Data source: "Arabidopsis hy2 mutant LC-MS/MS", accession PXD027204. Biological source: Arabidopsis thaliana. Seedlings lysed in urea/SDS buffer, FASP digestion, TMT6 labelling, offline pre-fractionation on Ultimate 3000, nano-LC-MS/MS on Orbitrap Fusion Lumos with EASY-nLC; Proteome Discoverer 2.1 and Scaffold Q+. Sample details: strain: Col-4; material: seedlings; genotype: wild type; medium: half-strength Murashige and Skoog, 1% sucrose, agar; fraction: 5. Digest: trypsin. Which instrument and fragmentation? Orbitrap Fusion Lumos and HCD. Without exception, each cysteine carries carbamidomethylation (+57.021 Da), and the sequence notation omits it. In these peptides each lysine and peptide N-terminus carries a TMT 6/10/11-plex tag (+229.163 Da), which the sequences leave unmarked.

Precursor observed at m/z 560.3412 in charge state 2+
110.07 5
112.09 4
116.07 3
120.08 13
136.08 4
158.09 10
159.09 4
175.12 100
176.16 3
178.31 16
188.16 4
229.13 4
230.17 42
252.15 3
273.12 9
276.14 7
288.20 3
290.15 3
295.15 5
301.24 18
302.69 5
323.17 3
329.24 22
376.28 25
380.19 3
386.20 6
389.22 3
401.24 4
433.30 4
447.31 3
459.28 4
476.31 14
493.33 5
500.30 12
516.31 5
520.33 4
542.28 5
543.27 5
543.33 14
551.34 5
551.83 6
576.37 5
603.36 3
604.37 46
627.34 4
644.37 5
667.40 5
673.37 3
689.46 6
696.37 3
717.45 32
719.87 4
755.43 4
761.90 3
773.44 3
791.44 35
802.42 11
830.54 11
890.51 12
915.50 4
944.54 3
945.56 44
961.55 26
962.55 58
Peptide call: VFQILDR 99%
Calculated monoisotopic mass: 1118.6651 Da | Bonds covered: 6 of 6 | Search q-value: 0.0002 | Measured neutral mass: 1118.668 Da | Order taken from the database: none
Annotated peaks:
R-NH3 immonium 112.09
F immonium 120.08
y1-NH3 158.09
y1 175.12
cleaved tag 230.17
y2-NH3 273.12
internal FQ 276.14
y2 290.15
a1 301.24
b1 329.24
y3-NH3 386.20
internal FQI 389.22
b2 476.31
y4 516.31
p-H2O^2+ 551.34
a3 576.37
b3 604.37
y5 644.37
a4 689.46
b4 717.45
y6-H2O 773.44
y6 791.44
b5 830.54
b6 945.56
Likely interfering peptide: TEAAAEIVFSGK, charge 3, m/z 560.99; its peaks: y1 376.28, y2 433.30, y3 520.33, y4 667.40, b5 673.37, b6 802.42, b7 915.50